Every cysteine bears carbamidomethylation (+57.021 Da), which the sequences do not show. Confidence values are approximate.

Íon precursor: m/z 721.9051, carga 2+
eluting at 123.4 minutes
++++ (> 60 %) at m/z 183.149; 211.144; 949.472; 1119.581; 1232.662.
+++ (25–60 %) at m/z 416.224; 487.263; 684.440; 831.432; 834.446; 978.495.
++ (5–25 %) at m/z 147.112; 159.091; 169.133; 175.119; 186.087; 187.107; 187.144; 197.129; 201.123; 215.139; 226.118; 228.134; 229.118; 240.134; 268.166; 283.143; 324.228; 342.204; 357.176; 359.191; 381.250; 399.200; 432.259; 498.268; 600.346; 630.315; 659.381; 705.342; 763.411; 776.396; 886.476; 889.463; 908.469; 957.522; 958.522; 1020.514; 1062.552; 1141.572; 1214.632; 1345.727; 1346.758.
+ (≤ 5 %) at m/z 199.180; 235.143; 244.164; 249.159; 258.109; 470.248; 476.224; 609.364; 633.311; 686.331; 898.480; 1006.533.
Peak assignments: 175.119: y1, 183.149: a2, 201.123: LD-CO internal, 211.144: b2, 226.118: APG internal, 229.118: LD internal, 324.228: b3, 357.176: GLDA internal, 381.250: b4, 399.200: y4-NH3, 416.224: y4, 487.263: y5, 600.346: y6, 609.364: b6, 763.411: y7, 834.446: y8, 949.472: y9, 1062.552: y10, 1119.581: y11, 1232.662: y12
Best hit: PILGLDAYIAPGSR, 95%
Modifications: none
Elemental formula: C66H107N17O19
Precursor mass error: +1.9 ppm
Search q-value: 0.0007
Residues the ladder does not order: P1-I2, P11-S13

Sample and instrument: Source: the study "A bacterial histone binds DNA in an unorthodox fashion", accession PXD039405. Sample details: organism: Bdellovibrio bacteriovorus; material: cells; extract: whole cell extract; method: Q Exactive, HCD, 120 min gradient. Proteolytic enzyme: trypsin. Fragmentation: HCD.